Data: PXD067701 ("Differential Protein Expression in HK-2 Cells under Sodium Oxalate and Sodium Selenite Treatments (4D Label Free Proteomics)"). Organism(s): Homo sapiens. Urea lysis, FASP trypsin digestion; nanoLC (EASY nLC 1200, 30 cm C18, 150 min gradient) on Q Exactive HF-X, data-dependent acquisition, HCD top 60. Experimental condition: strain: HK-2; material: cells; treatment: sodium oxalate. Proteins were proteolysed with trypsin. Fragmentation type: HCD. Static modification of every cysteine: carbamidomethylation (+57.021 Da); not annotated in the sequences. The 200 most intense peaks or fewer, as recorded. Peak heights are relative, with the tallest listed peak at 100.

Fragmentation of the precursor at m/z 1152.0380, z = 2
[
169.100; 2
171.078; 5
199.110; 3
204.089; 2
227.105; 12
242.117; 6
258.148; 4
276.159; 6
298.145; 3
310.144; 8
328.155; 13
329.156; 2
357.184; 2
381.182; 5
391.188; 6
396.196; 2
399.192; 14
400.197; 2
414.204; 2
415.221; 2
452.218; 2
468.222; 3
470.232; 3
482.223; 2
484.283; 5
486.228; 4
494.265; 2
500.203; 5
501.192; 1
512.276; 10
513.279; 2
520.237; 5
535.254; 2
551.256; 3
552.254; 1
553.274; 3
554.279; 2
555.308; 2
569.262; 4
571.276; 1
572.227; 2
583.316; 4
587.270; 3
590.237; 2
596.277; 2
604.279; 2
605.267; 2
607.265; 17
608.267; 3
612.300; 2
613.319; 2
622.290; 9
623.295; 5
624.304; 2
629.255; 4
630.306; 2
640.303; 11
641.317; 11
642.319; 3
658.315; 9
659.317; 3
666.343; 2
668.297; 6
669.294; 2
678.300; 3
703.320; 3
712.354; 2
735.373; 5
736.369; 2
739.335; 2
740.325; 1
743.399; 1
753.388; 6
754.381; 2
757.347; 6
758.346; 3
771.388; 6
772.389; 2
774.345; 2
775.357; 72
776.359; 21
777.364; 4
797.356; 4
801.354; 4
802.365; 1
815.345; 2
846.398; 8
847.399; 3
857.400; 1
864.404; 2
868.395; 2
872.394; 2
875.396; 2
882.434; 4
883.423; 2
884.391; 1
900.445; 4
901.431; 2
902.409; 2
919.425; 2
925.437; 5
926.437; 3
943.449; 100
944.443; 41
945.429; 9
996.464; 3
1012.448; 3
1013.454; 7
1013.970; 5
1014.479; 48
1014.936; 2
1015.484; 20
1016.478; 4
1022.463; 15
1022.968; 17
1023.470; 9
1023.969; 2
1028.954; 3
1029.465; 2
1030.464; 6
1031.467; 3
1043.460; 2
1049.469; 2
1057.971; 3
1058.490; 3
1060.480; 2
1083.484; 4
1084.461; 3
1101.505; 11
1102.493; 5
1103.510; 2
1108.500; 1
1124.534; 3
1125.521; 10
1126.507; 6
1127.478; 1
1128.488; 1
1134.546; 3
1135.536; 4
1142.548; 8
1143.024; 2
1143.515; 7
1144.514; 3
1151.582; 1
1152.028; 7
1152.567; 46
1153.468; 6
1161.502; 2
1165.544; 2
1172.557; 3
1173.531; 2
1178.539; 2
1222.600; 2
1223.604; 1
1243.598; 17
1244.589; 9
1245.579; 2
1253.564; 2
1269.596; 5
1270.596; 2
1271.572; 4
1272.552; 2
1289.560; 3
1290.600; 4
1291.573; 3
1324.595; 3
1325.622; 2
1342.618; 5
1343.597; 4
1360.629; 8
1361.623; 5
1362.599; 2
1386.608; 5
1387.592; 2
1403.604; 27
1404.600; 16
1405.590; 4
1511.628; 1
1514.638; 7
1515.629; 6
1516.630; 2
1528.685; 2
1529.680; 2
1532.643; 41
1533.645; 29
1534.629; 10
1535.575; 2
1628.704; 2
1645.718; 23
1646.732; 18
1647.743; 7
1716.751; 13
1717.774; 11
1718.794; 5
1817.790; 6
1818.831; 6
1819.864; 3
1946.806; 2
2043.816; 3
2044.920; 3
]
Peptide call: STAPETAIECTQAPAPASEDEK - 0.99
Monoisotopic mass: 2302.0271 Da; Mass error: +14.9 ppm; Bonds covered: 20 of 21; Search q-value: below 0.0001; Measured neutral mass: 2302.061 Da; Order not fixed by the main ion series: E21-K22
Labelled peaks: AP internal (169.100); b2-H2O (171.078); PE-CO internal (199.110); PE internal (227.105); b3-H2O (242.117); y2-H2O (258.148); y2 (276.159); PET-H2O internal (310.144); PET internal (328.155); PET internal M+1 (329.156); b4 (357.184); y3 (391.188); TAPE internal (399.192); TAPE internal M+1 (400.197); ETAI internal (415.221); b5 (486.228); PASED internal (500.203); PETAI internal (512.276); PETAI internal M+1 (513.279); y4 (520.237); b6-H2O (569.262); b6 (587.270); y5-NH3 (590.237); y5 (607.265); y5 M+1 (608.267); y12++ (622.290); b7-H2O (640.303); PETAIE internal (641.317); PETAIE internal M+1 (642.319); b7 (658.315); b7 M+1 (659.317); y6 (678.300); a8 (743.399); b8-H2O (753.388); y7-H2O (757.347); y7-H2O M+1 (758.346); b8 (771.388); b8 M+1 (772.389); y7 (775.357); y7 M+1 (776.359); y7 M+2 (777.364); y8 (846.398); y8 M+1 (847.399); b9-H2O (882.434); b9 (900.445); y9-H2O (925.437); y9-H2O M+1 (926.437); y9 (943.449); y10-H2O (996.464); y19-H2O++ (1013.454); y19-NH3++ (1013.970); y10 (1014.479); y10 M+1 (1015.484); y19++ (1022.463); y19++ M+1 (1022.968); y19++ M+2 (1023.470); y19++ M+3 (1023.969); y20-NH3++ (1049.469); y20++ (1057.971); b10 (1060.480); y21++ (1108.500); y11-H2O (1124.534); y11-NH3 (1125.521); y11 (1142.548); precursor-H2O++ (1143.024); precursor-NH3++ (1143.515); precursor++ (1152.028); b11 (1161.502); y12 (1243.598); b12-H2O (1271.572); b12-NH3 (1272.552); b12 (1289.560); b13-H2O (1342.618); b13-NH3 (1343.597); b13 (1360.629); b13 M+1 (1361.623); y13-NH3 (1386.608); y13 (1403.604); y13 M+1 (1404.600); y14-H2O (1514.638); y14-H2O M+1 (1515.629); y14-H2O M+2 (1516.630); b15 (1528.685); b15 M+1 (1529.680); y14 (1532.643); y14 M+1 (1533.645); y15-NH3 (1628.704); y15 (1645.718); y15 M+1 (1646.732); y15 M+2 (1647.743); y16 (1716.751); y17 (1817.790)